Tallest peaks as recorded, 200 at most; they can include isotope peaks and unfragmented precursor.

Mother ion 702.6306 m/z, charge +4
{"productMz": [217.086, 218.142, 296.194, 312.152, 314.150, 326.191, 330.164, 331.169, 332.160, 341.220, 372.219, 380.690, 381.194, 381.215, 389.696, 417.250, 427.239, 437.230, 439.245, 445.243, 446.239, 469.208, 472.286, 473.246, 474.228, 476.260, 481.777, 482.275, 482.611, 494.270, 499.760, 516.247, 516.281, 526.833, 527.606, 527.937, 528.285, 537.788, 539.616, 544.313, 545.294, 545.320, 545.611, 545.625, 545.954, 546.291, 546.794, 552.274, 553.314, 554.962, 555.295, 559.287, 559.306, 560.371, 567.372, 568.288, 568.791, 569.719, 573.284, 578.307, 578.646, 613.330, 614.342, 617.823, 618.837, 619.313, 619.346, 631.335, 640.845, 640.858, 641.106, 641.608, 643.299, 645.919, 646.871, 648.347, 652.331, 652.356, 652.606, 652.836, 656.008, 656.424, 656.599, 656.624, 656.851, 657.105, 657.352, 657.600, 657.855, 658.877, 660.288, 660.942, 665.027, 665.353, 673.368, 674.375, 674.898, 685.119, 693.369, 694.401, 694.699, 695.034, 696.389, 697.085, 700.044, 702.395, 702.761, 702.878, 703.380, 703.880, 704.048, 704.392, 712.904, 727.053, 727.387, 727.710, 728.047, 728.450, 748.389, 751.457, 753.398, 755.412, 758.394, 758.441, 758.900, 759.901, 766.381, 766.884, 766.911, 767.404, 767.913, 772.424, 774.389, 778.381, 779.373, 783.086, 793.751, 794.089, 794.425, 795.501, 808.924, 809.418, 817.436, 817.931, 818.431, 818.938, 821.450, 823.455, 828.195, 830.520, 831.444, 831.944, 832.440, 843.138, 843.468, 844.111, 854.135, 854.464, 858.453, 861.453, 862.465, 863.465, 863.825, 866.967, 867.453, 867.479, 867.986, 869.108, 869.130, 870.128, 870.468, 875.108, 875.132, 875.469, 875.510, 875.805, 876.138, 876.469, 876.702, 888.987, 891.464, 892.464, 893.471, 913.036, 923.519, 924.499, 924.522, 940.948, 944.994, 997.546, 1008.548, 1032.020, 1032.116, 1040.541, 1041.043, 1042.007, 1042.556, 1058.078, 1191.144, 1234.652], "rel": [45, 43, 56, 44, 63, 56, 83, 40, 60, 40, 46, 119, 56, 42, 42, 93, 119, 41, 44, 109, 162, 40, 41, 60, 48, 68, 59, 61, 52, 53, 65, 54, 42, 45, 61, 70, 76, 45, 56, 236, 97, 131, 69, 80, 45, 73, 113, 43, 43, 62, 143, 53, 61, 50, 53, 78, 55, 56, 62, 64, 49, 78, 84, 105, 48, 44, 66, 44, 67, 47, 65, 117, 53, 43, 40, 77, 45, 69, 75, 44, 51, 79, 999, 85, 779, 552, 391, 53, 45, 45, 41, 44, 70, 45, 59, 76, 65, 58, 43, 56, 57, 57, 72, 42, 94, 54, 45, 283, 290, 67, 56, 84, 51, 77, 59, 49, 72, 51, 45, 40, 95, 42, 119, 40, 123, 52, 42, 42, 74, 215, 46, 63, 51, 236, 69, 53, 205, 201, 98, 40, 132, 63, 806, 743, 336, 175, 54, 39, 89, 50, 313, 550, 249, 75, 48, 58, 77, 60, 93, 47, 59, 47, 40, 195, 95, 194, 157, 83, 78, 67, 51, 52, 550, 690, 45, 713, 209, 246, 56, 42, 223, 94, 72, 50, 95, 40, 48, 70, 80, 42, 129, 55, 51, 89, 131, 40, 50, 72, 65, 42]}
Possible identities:
#1 ALPFSLVSM(+15.99)LVTQGLVHHGYLAANPR	99%
Modified residues: oxidation on M9 | Formula: C128H203N35O34S | Monoisotopic mass: 2806.4952 Da | Mass error: -0.7 ppm | Backbone bonds with an ion: 16 of 25 | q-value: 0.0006 | Protein: OCIA domain-containing protein 2 (OCIAD2, Q3SYY7) | Neutral mass: 2806.493 Da
Annotated peaks: 528.285: y5 | 861.453: y8 | 499.760: y9^2 | 568.288: y10^2 | 1234.652: y11 | 617.823: y11^2 | 674.375: y12^2 | 766.911: y14^2 | 817.436: y15^2 | 545.294: y15^3 | 866.967: y16^2 | 578.307: y16^3 | 923.519: y17^2 | 665.027: y18^3 | 1040.541: y19^2 | 727.053: y20^3 | 793.751: y22^3 | 875.132: y24^3 | 656.599: y24^4 | 516.281: b5 | 439.245: y4-H2O | 758.394: y14-NH3^2 | 808.924: y15-NH3^2 | 858.453: y16-NH3^2 | 1008.548: y19-CH4SO^2 | 1032.020: y19-NH3^2 | 314.150: internal PFS-H2O | 332.160: internal PFS | 445.243: internal LPFS | 544.313: internal PFSLV | 545.320: internal PFSLV isotope | 545.625: y15^3 isotope | 545.954: y15^3 2nd isotope | 546.291: y15^3 3rd isotope | 568.791: y10^2 isotope | 578.646: y16^3 isotope | 656.851: y24^4 isotope | 657.105: y24^4 2nd isotope | 657.352: y24^4 3rd isotope | 727.387: y20^3 isotope | 758.900: y14-NH3^2 isotope | 794.089: y22^3 isotope | 794.425: y22^3 2nd isotope | 817.931: y15^2 isotope | 818.431: y15^2 2nd isotope | 818.938: y15^2 3rd isotope | 875.469: y24^3 isotope | 875.805: y24^3 2nd isotope | 876.138: y24^3 3rd isotope | 1041.043: y19^2 isotope

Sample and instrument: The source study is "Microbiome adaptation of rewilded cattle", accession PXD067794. The sample was taken from Bos taurus. Microbial cells washed off faeces with tert-butanol/Tween buffer, bead-beaten in SDS lysis buffer, cleaned by SDS-PAGE, in-gel trypsin digestion; nano-LC-MS/MS on a timsTOF Pro. Sample conditions: material: feces; setting: rewilded free-ranging herd, forest and coastal foraging; extract: microbial cell protein, in-gel tryptic digest. Cleaved with trypsin. Instrument for these spectra: timsTOF Pro.